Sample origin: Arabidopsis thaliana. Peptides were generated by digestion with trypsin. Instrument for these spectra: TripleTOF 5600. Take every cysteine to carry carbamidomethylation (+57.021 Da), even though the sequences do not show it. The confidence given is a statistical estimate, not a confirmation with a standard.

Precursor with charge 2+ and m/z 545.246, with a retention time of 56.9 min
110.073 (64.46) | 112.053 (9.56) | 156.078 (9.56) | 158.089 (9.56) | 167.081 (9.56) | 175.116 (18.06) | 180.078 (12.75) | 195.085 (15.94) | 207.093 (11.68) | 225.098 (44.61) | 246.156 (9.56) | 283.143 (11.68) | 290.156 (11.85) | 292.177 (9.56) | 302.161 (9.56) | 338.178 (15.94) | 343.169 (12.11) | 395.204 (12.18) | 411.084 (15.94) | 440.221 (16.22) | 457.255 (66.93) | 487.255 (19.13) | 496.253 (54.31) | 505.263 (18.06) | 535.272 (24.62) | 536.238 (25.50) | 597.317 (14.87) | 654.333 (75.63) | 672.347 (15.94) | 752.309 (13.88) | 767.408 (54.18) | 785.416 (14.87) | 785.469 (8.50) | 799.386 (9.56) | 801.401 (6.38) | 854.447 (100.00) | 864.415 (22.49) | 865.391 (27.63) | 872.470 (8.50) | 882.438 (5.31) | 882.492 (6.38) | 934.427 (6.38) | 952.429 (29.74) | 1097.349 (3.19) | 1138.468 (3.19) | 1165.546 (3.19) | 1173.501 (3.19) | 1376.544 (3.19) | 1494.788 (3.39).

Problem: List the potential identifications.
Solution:
1. HSIGAS(+79.97)PNAR (prob. 99%)

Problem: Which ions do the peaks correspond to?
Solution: 175.12 (y1) | 246.16 (y2) | 457.26 (y4) | 752.31 (y7) | 865.39 (y8) | 952.43 (y9) | 225.10 (b2) | 338.18 (b3) | 395.20 (b4) | 158.09 (y1-NH3) | 343.17 (y3-NH3) | 440.22 (y4-NH3) | 597.32 (y6-H3PO4) | 654.33 (y7-H3PO4) | 767.41 (y8-H3PO4) | 854.45 (y9-H3PO4) | 934.43 (y9-H2O) | 496.25 (precursor-H3PO4++) | 536.24 (precursor-H2O++) | 110.07 (imm H)